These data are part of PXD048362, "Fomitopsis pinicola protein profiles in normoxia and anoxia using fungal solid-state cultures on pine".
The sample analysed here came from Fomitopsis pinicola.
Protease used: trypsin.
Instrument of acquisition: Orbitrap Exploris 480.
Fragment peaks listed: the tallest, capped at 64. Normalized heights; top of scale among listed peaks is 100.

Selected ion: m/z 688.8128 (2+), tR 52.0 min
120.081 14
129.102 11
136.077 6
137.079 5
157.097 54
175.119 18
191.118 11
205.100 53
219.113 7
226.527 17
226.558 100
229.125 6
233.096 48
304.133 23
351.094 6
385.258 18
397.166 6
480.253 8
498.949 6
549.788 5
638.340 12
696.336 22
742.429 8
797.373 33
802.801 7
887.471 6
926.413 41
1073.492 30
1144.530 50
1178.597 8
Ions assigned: 120.081 immonium F, 175.119 y1, 191.118 AF-CO internal, 205.100 a2, 219.113 AF internal, 233.096 b2, 304.133 b3, 480.253 y4, 696.336 y6, 797.373 y7, 926.413 y8, 1073.492 y9, 1144.530 y10
Leading candidate: TMAFETSESFAR (0.99)
Modified residues: none | Calculated monoisotopic mass: 1375.6078 Da | Matched intensity: 56% | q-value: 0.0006 | Precursor neutral mass: 1375.611 Da | Order not fixed by the main ion series: T1-M2, S7-E8, S9-A11